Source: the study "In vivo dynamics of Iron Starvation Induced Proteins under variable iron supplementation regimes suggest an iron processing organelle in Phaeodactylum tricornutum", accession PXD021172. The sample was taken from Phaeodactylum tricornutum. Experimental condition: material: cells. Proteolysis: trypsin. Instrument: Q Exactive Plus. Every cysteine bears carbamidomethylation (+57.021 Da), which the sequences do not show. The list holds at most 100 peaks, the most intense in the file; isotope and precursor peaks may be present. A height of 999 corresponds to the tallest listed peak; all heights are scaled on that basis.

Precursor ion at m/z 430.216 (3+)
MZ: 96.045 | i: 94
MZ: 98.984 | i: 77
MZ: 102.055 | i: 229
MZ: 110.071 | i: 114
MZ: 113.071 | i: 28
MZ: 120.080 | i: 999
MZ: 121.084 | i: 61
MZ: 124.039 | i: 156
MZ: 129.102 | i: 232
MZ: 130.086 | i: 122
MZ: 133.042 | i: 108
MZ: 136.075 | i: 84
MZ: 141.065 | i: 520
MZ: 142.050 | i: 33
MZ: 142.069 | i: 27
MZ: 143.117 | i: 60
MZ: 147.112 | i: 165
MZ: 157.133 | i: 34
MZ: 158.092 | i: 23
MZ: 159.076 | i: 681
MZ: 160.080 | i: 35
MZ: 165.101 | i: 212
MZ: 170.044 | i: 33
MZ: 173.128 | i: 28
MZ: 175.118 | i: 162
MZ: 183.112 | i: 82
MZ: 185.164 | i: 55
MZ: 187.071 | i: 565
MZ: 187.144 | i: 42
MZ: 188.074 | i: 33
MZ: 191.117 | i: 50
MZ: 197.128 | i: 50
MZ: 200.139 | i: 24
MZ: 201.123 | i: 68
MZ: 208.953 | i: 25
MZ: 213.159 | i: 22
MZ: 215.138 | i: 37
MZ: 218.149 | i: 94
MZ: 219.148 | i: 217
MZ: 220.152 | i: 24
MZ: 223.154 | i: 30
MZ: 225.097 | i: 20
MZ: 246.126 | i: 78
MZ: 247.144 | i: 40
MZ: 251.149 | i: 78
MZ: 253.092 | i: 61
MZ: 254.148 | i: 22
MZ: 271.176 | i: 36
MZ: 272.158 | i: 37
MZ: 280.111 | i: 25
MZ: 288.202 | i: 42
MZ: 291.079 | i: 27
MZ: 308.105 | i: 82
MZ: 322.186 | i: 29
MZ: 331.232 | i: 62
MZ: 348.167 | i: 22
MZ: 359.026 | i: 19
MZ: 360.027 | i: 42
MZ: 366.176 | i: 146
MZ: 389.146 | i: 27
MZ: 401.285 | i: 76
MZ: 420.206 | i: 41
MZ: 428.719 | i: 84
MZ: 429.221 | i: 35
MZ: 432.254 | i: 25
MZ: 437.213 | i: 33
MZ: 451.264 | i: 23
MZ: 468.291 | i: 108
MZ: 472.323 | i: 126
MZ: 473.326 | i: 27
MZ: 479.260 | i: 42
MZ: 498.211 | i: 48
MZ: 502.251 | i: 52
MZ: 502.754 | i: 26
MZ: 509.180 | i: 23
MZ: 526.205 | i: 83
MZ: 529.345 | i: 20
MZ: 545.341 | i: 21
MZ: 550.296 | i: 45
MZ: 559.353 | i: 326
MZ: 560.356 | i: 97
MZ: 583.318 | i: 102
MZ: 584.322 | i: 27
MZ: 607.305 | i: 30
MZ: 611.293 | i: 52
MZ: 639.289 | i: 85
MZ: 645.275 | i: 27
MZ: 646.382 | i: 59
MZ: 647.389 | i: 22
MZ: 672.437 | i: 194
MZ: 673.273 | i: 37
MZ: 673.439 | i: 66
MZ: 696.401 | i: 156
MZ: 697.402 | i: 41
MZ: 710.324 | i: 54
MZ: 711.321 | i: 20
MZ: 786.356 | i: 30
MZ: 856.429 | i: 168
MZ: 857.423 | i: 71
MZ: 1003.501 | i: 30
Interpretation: GEVFCLDHLAK
Conf.: 0.99
Mods: only the fixed ones; Formula: C57H89N15O17S; Backbone bonds with an ion: 9 of 10; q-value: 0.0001; Protein: Uncharacterized protein (PTTT1_LOCUS28836, A0A8J9T815); Protein positions: 73-83; Taxon: Phaeodactylum tricornutum; Neutral mass: 1287.626 Da
Assignments: 147.11 is y1, 218.15 is y2, 331.23 is y3, 468.29 is y4, 583.32 is y5, 696.40 is y6, 856.43 is y7, 1003.50 is y8, 502.25 is y8^2, 187.07 is b2, 129.10 is y1-H2O, 130.09 is y1-NH3, 200.14 is y2-H2O, 201.12 is y2-NH3, 451.26 is y4-NH3, 420.21 is y7-NH3^2, 607.31 is y10-H2O^2, 159.08 is a2, 219.15 is int. VF-CO, 223.15 is int. HL-CO, 225.10 is int. DH-CO, 247.14 is int. VF, 251.15 is int. HL, 253.09 is int. DH, 280.11 is int. FC-CO, 308.11 is int. FC, 322.19 is int. HLA, 366.18 is int. LDH, 389.15 is int. CLD, 437.21 is int. DHLA, 479.26 is int. LDHL, 526.21 is int. CLDH, 102.06 is imm E, 110.07 is imm H, 120.08 is imm F, 133.04 is imm C(cam), 121.08 is imm F M+1, 160.08 is a2 M+1, 188.07 is b2 M+1, 220.15 is int. VF-CO M+1, 502.75 is y8^2 M+1, 584.32 is y5 M+1, 697.40 is y6 M+1